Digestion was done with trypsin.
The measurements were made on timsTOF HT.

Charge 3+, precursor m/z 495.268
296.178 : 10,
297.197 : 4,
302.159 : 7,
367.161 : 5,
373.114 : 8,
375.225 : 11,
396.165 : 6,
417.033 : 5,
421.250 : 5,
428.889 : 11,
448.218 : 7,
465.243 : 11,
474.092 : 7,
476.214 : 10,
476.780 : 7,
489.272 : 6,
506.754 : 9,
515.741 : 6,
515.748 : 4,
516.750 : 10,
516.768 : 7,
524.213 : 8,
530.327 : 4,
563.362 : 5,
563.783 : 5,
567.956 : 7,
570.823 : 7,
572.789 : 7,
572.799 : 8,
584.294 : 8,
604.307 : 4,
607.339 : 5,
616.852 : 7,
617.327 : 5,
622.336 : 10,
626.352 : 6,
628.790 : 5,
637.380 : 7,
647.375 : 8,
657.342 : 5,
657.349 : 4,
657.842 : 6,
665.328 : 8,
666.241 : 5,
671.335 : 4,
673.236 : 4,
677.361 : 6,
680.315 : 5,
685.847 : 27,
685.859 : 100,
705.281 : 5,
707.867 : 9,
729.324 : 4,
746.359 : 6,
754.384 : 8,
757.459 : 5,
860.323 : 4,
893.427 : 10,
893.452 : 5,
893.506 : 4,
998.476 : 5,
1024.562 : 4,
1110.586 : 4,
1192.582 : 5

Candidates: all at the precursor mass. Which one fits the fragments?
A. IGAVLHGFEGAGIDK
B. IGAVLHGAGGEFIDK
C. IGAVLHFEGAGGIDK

Result: C, IGAVLHFEGAGGIDK.

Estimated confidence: 99%
Peak annotations:
375.225	y3+
489.272	y5+
506.754	y10-H2O++
515.748	y10++
563.783	y11-NH3++
617.327	y7+
657.349	y13++
685.859	y14++
746.359	y8+
893.427	y9+